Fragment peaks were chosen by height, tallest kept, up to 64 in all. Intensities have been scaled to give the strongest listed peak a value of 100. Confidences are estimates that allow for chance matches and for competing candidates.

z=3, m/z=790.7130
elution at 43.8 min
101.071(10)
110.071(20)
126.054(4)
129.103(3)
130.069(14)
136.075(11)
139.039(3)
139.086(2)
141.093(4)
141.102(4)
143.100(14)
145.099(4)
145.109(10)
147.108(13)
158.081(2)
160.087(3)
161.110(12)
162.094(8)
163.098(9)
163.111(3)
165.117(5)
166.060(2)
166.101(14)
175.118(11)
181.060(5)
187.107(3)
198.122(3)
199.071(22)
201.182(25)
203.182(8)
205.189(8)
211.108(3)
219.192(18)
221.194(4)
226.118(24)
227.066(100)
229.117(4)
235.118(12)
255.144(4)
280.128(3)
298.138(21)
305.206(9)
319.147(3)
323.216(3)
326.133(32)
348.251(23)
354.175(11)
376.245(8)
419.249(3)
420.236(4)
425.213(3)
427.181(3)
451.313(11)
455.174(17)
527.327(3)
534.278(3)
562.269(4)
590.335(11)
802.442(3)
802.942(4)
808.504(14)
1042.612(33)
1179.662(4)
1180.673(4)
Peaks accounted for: 175.118 is y1 +R; 527.327 is y5; 808.504 is y8 +PIA; 1042.612 is y10 +PH; 1179.662 is y11 +H; 590.335 is y11(2+); 802.442 is y15(2+); 255.144 is y2-NH3; 227.066 is b2-H3PO4; 326.133 is b3-H3PO4; 455.174 is b4-H3PO4; 354.175 is internal PQQ; 425.213 is internal PQQA; 562.269 is internal PQQAH; 101.071 is Imm-Q; 110.071 is Imm-H; 802.942 is y15(2+) 13C; 1180.673 is y11 13C
Shortlist:
  (+42.01)-S(+79.97)DVEVDPQQAHPHPIAAIAPR (prob. 90%)
Calculated mass: 2369.1165 Da
Intensity explained: 43%
Protein's organism: Drosophila melanogaster
Observed mass: 2369.117 Da
Order taken from the database: S1-D6, P7-A10, P12-H13, P14-A16, A17-P20

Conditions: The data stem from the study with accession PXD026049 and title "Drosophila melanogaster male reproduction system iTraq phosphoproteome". Derived from Drosophila melanogaster. The sample: material: male reproductive system (testis, accessory gland, ejaculatory duct, ejaculatory bulb); extract: TiO2 phosphopeptide enrichment; mixed conditions: Wolbachia wMel-infected and uninfected males, 3 replicates each. Protease used: trypsin. Run on Q Exactive HF, fragmented with HCD.